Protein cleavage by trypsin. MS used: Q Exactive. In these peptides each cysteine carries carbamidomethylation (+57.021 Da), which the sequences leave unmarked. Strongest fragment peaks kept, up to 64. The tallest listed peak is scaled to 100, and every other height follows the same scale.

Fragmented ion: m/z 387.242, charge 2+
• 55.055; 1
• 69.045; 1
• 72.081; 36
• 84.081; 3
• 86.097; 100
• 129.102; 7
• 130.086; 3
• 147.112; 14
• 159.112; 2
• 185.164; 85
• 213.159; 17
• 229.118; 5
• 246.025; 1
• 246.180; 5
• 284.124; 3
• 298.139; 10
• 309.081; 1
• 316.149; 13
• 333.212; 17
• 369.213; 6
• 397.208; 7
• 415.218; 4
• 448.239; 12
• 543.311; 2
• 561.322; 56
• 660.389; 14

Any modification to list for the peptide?
None to report.

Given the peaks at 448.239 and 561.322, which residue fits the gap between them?
It works out to 113.083, which fits leucine or isoleucine (L/I) (residue mass 113.084).

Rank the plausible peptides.
LVLDSVK
P(correct): 0.85
Close rivals: IVLDSVK (prob. 0.10)

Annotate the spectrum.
{"72.081": "imm. V", "84.081": "imm. K-NH3", "86.097": "imm. L/I", "129.102": "y1-H2O+", "130.086": "y1-NH3+", "147.112": "y1+", "185.164": "a2+", "213.159": "b2+", "229.118": "internal LD", "246.180": "y2+", "298.139": "internal LDS-H2O", "316.149": "internal LDS", "333.212": "y3+", "415.218": "internal VLDS", "448.239": "y4+", "543.311": "y5-H2O+", "561.322": "y5+", "660.389": "y6+"}

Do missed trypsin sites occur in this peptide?
Count: 0.